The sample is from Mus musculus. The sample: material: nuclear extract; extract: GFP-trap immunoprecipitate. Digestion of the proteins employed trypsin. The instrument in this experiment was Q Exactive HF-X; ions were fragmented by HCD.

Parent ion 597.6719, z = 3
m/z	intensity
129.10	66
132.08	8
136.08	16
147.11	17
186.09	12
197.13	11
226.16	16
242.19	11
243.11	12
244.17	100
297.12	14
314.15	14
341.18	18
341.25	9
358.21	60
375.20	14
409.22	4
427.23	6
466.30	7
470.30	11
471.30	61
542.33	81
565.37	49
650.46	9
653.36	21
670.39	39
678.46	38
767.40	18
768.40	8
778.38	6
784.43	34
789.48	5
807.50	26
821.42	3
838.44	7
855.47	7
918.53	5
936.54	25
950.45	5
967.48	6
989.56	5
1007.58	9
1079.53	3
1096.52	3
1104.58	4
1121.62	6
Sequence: [-18.0106]-ELIKVLEEANQAINPK, 55%
Precursor neutral mass: 1789.994 Da
Marked peaks: y1-H2O 129.10; y1 147.11; internal AN 186.09; a2 197.13; y2-H2O 226.16; internal IK 242.19; internal NQ 243.11; y2 244.17; internal ANQ 314.15; y3-NH3 341.18; internal IKV 341.25; y3 358.21; internal NQAI 427.23; b4 466.30; internal KVLE 470.30; y4 471.30; y5 542.33; b5 565.37; a6 650.46; y6-NH3 653.36; y6 670.39; b6 678.46; y7-NH3 767.40; y7 784.43; b7-H2O 789.48; b7 807.50; y8-NH3 838.44; y8 855.47; b8-H2O 918.53; b8 936.54; y9-NH3 967.48; b9 1007.58; y10-NH3 1096.52; b10-NH3 1104.58; b10 1121.62